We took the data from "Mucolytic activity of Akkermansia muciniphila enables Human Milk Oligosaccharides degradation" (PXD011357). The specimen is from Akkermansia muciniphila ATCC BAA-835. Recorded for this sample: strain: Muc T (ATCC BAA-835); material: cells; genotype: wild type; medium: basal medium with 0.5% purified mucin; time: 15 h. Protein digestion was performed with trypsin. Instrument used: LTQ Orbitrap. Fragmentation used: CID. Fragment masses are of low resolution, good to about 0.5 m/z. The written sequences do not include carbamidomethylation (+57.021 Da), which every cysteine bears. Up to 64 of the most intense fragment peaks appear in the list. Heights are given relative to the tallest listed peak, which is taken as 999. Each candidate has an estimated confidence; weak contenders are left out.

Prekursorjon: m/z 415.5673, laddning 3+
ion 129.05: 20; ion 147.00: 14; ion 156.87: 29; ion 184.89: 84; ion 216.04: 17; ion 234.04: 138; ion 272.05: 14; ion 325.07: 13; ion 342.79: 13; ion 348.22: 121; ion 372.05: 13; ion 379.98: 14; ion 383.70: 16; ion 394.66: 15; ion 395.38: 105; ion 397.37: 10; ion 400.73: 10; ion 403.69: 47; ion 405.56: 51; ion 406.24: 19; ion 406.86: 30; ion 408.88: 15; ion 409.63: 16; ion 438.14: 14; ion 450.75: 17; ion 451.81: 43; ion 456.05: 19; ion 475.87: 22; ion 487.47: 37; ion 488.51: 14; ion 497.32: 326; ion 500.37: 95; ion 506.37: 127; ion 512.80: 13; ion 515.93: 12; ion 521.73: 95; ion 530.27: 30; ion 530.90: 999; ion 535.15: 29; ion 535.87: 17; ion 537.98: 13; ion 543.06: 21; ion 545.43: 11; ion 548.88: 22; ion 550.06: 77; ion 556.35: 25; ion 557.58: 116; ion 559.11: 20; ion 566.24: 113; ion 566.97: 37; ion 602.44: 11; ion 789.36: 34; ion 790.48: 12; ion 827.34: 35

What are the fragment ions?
{"234.04": "y2", "789.36": "y7", "395.38": "y7++", "451.81": "y8++", "487.47": "y9++", "530.90": "y10++", "566.24": "y11++", "184.89": "b2", "506.37": "b10++", "550.06": "b11++", "129.05": "y1-H2O", "521.73": "y10-H2O++", "348.22": "y10-H2O+++", "535.15": "b6-H2O", "497.32": "b10-H2O++", "557.58": "y11-H2O++ or y11-NH3++", "790.48": "y7 isotope"}

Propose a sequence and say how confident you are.
LASALPSQKDSK 0.99

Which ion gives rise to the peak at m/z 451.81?
Peak at m/z 451.81, assigned y8++: the last 8 residues (LPSQKDSK), charge 2+.